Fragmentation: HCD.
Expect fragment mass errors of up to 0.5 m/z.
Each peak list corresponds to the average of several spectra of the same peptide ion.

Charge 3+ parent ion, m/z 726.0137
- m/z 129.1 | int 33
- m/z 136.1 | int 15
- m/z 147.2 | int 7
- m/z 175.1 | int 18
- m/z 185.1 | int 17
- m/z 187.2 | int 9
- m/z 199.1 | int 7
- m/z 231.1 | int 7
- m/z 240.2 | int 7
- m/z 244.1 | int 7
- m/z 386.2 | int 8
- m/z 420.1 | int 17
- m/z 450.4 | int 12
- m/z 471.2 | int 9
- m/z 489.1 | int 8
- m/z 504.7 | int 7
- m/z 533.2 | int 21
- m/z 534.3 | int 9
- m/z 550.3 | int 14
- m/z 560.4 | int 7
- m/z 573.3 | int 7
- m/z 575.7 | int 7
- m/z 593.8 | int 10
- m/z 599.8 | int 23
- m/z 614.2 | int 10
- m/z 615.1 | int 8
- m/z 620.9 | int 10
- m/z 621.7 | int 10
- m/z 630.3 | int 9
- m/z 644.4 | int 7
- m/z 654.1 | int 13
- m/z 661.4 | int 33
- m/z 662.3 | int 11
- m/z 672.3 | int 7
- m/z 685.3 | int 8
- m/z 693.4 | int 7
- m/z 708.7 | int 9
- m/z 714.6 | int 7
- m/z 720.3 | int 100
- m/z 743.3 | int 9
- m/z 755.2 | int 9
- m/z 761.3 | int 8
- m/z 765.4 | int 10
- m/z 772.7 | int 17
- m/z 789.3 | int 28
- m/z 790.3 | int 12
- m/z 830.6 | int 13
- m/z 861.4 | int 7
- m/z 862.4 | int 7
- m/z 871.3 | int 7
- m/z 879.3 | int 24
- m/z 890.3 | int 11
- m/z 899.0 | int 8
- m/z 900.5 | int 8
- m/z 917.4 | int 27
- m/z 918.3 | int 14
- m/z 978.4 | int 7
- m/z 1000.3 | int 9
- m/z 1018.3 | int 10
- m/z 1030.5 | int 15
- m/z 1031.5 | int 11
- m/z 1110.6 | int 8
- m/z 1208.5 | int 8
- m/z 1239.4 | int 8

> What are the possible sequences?
1. ESYHDEQEKLQQQISSAR	almost certain

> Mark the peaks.
136.1 [imm. Y]; 175.1 [y(1)]; 199.1 [b(2)-H2O]; 420.1 [y(4)]; 533.2 [y(5)]; 534.3 [y(5) isotope]; 599.8 [y(15) 3+]; 614.2 [b(5)-H2O]; 621.7 [b(10)-NH3 2+ or b(10)-H2O 2+]; 630.3 [b(10) 2+]; 654.1 [y(16) 3+]; 661.4 [y(6)]; 662.3 [y(6) isotope]; 685.3 [b(11)-H2O 2+]; 708.7 [y(12) 2+]; 720.3 [parent-H2O 3+]; 743.3 [b(6)-H2O]; 761.3 [b(6)]; 789.3 [y(7)]; 790.3 [y(7) isotope]; 830.6 [y(14) 2+]; 871.3 [b(7)-H2O]; 879.3 [b(14) 2+]; 899.0 [y(15) 2+]; 900.5 [y(8)-NH3]; 917.4 [y(8)]; 918.3 [y(8) isotope]; 1000.3 [b(8)-H2O]; 1018.3 [b(8)]; 1030.5 [y(9)]; 1031.5 [y(9) isotope]

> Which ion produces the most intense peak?
m/z 720.3 is identified as parent-H2O 3+, representing the whole peptide after loss of water.

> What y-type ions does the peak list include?
y1, y4, y5, y6, y7, y8, y9, y12, y14, y15 and y16.